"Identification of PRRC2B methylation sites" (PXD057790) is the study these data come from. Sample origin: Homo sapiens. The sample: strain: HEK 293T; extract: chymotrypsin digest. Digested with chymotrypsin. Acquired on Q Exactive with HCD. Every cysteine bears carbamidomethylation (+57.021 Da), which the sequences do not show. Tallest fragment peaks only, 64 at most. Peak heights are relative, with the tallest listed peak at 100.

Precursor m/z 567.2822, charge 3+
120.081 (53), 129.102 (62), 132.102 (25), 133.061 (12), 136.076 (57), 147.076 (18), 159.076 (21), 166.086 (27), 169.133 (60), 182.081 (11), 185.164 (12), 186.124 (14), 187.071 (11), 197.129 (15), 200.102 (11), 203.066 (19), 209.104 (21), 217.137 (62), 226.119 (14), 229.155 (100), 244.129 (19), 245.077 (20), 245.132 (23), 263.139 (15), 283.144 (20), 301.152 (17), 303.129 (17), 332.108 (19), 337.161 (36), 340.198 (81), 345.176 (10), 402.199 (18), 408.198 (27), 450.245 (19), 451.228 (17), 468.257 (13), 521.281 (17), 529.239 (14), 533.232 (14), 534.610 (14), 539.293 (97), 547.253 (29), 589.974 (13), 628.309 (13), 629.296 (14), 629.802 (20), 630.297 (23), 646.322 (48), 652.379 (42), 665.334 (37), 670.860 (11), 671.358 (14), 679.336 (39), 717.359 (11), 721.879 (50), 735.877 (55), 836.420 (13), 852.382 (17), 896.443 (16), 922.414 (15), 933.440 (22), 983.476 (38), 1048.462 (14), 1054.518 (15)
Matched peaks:
  132.102 y1+
  340.198 y3+
  468.257 y4+
  539.293 y5+
  652.379 y6+
  896.443 y8+
  983.476 y9+
  1054.518 y10+
  245.132 b2+
  547.253 b5+
  646.322 b6+
  717.359 b7+
  1048.462 b10+
  450.245 y4-H2O+
  451.228 y4-NH3+
  226.119 y4-NH3++
  529.239 b5-H2O+
  628.309 b6-H2O+
  629.296 b6-NH3+
  217.137 a2+
  301.152 int. SNV
  303.129 int. TSN
  332.108 int. SDE
  337.161 int. AQH
  402.199 int. TSNV
  408.198 int. AQHA
Suggested sequence: IMTSNVASDEIAQHAL [confident]
Calculated monoisotopic mass: 1698.8247 Da; Mass error: +0.1 ppm; Cleavages seen: 10 of 15; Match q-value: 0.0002; Protein match: Mitochondrial disaggregase (CLPB, Q9H078); Location: 492-507